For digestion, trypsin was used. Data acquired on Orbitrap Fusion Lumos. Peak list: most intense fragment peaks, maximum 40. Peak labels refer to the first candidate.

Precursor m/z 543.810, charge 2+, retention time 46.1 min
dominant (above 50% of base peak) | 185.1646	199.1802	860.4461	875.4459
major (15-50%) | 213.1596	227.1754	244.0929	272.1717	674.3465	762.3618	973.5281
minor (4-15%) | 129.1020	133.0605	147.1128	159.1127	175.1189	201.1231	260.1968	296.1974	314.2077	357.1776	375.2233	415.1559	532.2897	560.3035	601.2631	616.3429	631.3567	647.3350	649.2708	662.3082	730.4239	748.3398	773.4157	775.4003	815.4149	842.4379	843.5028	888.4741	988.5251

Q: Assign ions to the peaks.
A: 147.1128 (y1), 260.1968 (y2), 375.2233 (y3), 560.3035 (y5), 674.3465 (y6), 773.4157 (y7), 860.4461 (y8), 973.5281 (y9), 227.1754 (b2), 314.2077 (b3), 129.1020 (y1-H2O), 842.4379 (y8-H2O), 296.1974 (b3-H2O), 199.1802 (a2), 201.1231 (internal LS), 244.0929 (internal QD), 357.1776 (internal QDL), 415.1559 (internal NGQD)

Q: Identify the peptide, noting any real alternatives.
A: ILSVNGQDLK
Probability: 99%

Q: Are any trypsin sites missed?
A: Missed sites: 0.

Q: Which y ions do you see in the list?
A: y1, y2, y3, y5, y6, y7, y8 and y9.

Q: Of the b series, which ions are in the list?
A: b2 and b3.